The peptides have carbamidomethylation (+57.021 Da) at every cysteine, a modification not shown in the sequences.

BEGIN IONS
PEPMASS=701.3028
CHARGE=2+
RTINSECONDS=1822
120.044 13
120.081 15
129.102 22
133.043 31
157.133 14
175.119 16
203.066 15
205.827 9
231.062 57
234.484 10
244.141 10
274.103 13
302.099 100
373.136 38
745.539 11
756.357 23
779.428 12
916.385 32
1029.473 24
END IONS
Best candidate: DDAAICTTEYSR (confidence 99%)
PTMs: only the fixed ones
Elemental formula: C56H88N16O24S
Intensity explained: 77%
Bond coverage: 6 of 11
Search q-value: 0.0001
From protein: Laminin subunit alpha-5 (LAMA5, O15230)
Organism: Homo sapiens
Fragment annotation: 133.043 imm. C(cam) | 175.119 y1 | 203.066 a2 | 231.062 b2 | 244.141 y2-H2O | 274.103 a3 | 302.099 b3 | 373.136 b4 | 756.357 y6 | 916.385 y7 | 1029.473 y8

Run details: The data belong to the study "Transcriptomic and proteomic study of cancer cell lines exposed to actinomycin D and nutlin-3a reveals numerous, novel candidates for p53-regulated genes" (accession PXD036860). The material is from Homo sapiens. Conditions of this sample: strain: A549; time: 48 h; medium: DMEM + 10% FBS 24 h, then serum-free DMEM 24 h. Proteins were cut into peptides with trypsin. Spectra were acquired by HCD fragmentation; the instrument was Q Exactive.